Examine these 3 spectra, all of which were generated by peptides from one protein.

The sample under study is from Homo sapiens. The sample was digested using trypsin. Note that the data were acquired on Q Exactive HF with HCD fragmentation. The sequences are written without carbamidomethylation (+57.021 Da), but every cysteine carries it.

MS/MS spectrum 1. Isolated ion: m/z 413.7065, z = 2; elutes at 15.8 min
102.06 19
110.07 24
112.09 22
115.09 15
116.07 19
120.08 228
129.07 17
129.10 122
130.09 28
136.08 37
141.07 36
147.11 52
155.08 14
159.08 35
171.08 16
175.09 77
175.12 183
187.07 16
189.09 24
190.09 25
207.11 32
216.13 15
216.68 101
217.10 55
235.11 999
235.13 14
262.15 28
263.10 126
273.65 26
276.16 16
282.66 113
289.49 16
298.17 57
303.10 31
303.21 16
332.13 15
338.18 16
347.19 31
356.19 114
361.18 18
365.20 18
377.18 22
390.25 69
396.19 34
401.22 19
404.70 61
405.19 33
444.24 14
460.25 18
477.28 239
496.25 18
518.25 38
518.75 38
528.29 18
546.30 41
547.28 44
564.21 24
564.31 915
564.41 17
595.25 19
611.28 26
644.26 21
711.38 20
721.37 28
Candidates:
#1 DFSSSKR [0.99]
Fragment matches: R-NH3 immonium = 112.09, F immonium = 120.08, y1 = 175.12, SK internal = 216.13, a2 = 235.11, b2 = 263.10, y5-H2O(2+) = 273.65, y5(2+) = 282.66, y2 = 303.21, b3-H2O = 332.13, y6-H2O(2+) = 347.19, y6(2+) = 356.19, y3 = 390.25, precursor-H2O(2+) = 404.70, precursor-NH3(2+) = 405.19, y4-NH3 = 460.25, y4 = 477.28, y5-H2O = 546.30, y5-NH3 = 547.28, y5 = 564.31, y6 = 711.38

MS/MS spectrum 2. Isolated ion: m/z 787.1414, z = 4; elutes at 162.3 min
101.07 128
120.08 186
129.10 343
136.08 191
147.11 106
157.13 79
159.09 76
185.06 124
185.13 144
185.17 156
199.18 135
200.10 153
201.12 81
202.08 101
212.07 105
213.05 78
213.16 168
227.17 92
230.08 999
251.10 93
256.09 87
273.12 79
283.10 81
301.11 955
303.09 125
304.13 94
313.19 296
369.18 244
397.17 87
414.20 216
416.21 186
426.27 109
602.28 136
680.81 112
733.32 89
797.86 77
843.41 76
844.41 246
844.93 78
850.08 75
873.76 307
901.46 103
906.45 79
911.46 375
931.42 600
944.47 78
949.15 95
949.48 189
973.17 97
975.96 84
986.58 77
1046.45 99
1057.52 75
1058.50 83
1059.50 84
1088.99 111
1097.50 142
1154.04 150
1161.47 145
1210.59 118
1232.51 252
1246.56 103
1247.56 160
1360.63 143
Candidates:
#1 DNALLAQLIQDKLDAYKADDPTMGEGPDK [0.99]
Fragment matches: Q immonium = 101.07, y1-H2O = 129.10, Y immonium = 136.08, y1 = 147.11, AL-CO internal = 157.13, AL internal = 185.13, LL-CO internal = 199.18, AQ internal = 200.10, a2 = 202.08, b2-H2O = 212.07, b2-NH3 = 213.05, LL internal = 227.17, b2 = 230.08, a3 = 273.12, b3-H2O = 283.10, b3 = 301.11, LAQ internal = 313.19, b4-NH3 = 397.17, b4 = 414.20, y4 = 416.21, LLAQ internal = 426.27, y6 = 602.28, y7 = 733.32, y15(2+) = 797.86, y23(3+) = 850.08, y24(3+) = 873.76, y25(3+) = 911.46, y9 = 931.42, y26(3+) = 949.15, y26(3+) 13C = 949.48, y18(2+) = 975.96, y10 = 1046.45, y20-NH3(2+) = 1088.99, y20(2+) = 1097.50, y21(2+) = 1154.04, y11 = 1161.47, y22(2+) = 1210.59, y12 = 1232.51

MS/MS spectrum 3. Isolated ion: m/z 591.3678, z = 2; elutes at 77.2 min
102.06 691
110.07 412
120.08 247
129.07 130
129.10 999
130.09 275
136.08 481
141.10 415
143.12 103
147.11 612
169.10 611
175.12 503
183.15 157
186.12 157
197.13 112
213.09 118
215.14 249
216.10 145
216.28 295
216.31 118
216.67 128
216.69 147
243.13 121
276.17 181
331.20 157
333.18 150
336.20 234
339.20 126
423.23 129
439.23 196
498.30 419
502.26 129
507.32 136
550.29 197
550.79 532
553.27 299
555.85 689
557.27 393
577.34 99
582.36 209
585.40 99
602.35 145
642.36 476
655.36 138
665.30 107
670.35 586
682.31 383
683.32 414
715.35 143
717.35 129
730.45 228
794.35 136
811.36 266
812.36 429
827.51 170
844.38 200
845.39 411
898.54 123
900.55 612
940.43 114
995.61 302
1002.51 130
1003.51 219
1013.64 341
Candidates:
#1 APIGLKAVVGEK [0.99]
Fragment matches: E immonium = 102.06, y1-H2O = 129.10, y1-NH3 = 130.09, a2 = 141.10, y1 = 147.11, b2 = 169.10, y3 = 333.18, b4 = 339.20, y10(2+) = 507.32, y11(2+) = 555.85, precursor-H2O(2+) = 582.36, y6 = 602.35, y7 = 730.45, y9 = 900.55, y10 = 1013.64
Further peaks fit a co-eluting peptide: VVHSYEELEENYTR/3 at m/z 589.95, with y1 = 175.12, y2 = 276.17, b3 = 336.20, b4 = 423.23, y3 = 439.23, y4 = 553.27, y5 = 682.31, b6 = 715.35, y6 = 811.36

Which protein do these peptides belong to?
Syntaxin-binding protein 1 (STXBP1, P61764).

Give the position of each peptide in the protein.
APIGLKAVVGEK (2-13), DNALLAQLIQDKLDAYKADDPTMGEGPDK (197-225), DFSSSKR (309-315).

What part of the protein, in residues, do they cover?
The coverage comes to 48 of 594 residues, or 8%.